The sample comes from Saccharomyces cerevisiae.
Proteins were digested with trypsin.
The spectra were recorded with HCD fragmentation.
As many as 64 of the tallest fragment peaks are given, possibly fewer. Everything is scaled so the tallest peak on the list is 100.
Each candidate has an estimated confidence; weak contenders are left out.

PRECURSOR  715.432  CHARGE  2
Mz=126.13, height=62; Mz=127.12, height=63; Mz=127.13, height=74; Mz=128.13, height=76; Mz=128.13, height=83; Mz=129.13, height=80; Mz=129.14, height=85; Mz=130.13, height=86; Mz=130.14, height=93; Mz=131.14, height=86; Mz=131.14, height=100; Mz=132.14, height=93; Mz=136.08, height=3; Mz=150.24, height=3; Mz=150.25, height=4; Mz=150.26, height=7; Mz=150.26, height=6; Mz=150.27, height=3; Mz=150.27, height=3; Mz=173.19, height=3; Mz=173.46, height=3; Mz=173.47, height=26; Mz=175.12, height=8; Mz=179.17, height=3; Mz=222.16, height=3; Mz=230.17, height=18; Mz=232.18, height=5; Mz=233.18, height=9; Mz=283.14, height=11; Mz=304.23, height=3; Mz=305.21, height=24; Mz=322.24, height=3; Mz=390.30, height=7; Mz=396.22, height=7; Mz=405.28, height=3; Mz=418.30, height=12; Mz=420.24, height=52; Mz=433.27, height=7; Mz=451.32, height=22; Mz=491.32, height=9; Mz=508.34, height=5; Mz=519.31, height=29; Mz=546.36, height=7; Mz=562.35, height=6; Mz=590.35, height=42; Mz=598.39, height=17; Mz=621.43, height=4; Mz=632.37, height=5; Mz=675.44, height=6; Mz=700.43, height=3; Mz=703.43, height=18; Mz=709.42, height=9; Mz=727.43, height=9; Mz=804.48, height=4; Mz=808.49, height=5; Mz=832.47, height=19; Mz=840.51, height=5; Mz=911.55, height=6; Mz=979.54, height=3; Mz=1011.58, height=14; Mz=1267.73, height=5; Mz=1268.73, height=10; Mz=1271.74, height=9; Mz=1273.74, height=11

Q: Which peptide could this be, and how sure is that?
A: (itraq8)-DVALEFK(itraq8)
P(correct): 99%

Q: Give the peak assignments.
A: intact tag = 305.21, b1 = 420.24, y1 = 451.32, a2 = 491.32, b2 = 519.31, a3 = 562.35, b3 = 590.35, y2 = 598.39, a4 = 675.44, b4 = 703.43, y3-H2O = 709.42, y3 = 727.43, a5 = 804.48, b5 = 832.47, y4 = 840.51, y5 = 911.55, b6 = 979.54

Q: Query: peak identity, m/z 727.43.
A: m/z 727.43: y3, the last 3 residues (EFK), charge 1+.